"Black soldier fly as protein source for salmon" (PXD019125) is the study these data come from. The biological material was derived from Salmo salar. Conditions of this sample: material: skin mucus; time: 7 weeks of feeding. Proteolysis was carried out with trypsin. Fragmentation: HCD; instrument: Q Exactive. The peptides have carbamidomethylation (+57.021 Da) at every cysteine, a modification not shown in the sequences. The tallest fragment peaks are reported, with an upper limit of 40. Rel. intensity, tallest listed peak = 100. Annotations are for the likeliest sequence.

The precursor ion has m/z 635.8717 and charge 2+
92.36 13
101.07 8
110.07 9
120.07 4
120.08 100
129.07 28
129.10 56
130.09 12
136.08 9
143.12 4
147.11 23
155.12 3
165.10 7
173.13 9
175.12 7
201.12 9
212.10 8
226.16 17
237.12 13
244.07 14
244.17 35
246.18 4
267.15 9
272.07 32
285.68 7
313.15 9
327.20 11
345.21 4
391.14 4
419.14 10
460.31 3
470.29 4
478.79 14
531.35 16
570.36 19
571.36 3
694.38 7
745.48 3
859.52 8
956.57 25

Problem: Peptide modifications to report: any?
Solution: The answer is no.

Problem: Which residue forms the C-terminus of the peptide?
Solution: Lysine (K).

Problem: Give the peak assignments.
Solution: 147.11 -> y1 +K, 246.18 -> y2 +V, 460.31 -> y4 +TL, 531.35 -> y5 +A, 745.48 -> y7 +TL, 859.52 -> y8 +N, 956.57 -> y9 +P, 478.79 -> y9++, 201.12 -> b2 +LS, 129.10 -> y1-H2O, 130.09 -> y1-NH3, 173.13 -> a2, 313.15 -> internal-PNT

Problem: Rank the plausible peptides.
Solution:
- LSNPNTLATLVK (confidence 0.99)